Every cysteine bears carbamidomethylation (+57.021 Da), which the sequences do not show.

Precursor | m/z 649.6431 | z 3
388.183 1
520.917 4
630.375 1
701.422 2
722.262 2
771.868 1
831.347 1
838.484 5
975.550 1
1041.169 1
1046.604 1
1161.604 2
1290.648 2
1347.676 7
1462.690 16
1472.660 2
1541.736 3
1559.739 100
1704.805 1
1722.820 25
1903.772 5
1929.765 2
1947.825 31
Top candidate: [Gln->pyro-Glu]-QIYPDGEDAHHAGTAILR
Confidence: 0.99
Molecular formula: C85H127N25O28; Theoretical neutral mass: 1945.9282 Da; Mass error: -10.7 ppm; Share of listed intensity explained: 77%; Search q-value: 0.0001; Observed mass: 1945.907 Da; Order taken from the database: Q1-I2, A12-R18
Annotated peaks:
mz,ion
388.18,b3
701.42,y7
771.87,y15-17(2+)
838.48,y8
975.55,y9
1046.60,y10
1161.60,y11
1290.65,y12
1347.68,y13
1462.69,y14
1541.74,y15-18
1559.74,y15
1704.81,y16-18
1722.82,y16

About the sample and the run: Sample: Periconia digitata. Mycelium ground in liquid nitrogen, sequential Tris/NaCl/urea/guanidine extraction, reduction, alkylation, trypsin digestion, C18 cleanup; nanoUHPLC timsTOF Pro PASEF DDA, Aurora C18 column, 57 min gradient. Sample conditions: strain: Y3 (CNCM I-4278); material: mycelium. Proteins were cut into peptides with trypsin. The experiment used timsTOF Pro as its mass spectrometer.